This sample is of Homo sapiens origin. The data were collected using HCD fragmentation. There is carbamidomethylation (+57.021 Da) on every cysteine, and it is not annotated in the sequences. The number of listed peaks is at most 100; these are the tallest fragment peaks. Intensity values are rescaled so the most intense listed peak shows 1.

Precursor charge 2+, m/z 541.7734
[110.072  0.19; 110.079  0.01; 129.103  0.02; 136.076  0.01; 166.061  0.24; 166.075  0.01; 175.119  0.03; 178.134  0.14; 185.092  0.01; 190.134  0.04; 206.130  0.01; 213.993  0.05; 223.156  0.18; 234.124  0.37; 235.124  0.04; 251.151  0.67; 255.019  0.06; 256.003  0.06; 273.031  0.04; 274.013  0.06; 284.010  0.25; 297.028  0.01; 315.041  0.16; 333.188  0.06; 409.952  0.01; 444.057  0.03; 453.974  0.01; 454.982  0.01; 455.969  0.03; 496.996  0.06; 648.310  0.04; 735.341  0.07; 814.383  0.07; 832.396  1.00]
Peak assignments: 175.119 y1; 333.188 y3; 648.310 y5; 735.341 y6; 832.396 y7; 251.151 b2; 814.383 y7-H2O; 223.156 a2; 185.092 internal-PS; 110.072 Imm-H
Potential peptides:
1. LHPSWEASR (confident)
Mods: none
Chemical formula: C48H71N15O14
Calculated mass: 1081.5305 Da
Precursor error: +1.6 ppm
Share of listed intensity explained: 57%
Cleavages seen: 5 of 8
Species: Homo sapiens
Residues whose order the peaks leave open: L1-H2, W5-E6, A7-S8